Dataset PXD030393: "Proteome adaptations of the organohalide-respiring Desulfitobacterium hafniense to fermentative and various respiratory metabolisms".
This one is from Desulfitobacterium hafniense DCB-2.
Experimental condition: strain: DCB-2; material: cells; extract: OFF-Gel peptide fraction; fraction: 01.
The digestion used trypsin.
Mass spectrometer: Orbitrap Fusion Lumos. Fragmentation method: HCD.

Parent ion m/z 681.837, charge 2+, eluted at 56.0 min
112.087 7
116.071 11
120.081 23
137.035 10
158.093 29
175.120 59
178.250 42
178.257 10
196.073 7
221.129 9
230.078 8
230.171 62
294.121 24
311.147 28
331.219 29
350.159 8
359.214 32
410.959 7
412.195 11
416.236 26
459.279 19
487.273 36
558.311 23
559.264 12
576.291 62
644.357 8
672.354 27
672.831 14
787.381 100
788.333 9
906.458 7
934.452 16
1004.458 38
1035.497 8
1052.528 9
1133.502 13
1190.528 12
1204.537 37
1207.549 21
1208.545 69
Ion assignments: 787.381: b6; 230.171: intact tag; 576.291: y4; 175.120: y1; 1004.458: y9; 487.273: b3; 359.214: b1; 158.093: y1-NH3; 331.219: a1; 311.147: y2-NH3; 672.354: b5; 416.236: b2; 120.081: F immonium; 558.311: b4; 459.279: a3; 934.452: b7; 672.831: precursor-H2O^2; 559.264: y4-NH3; 412.195: y3-NH3; 788.333: y6-NH3; 230.078: int ND; 1035.497: b8; 644.357: a5; 906.458: a7; 112.087: R-NH3 immonium
Top candidate: (+229.16)-EGAANDFTH(+15.99)R (prob. 90%)
PTMs: a TMT 6/10/11-plex tag on the N-terminus and oxidation on H9
Chemical formula: C54[13C]4H88N17[15N]O20
Matched intensity: 70%
Bonds covered: 9 of 9
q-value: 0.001
Protein match: Chaperone protein HtpG (htpG, Q24VT7)
Observed mass: 1361.659 Da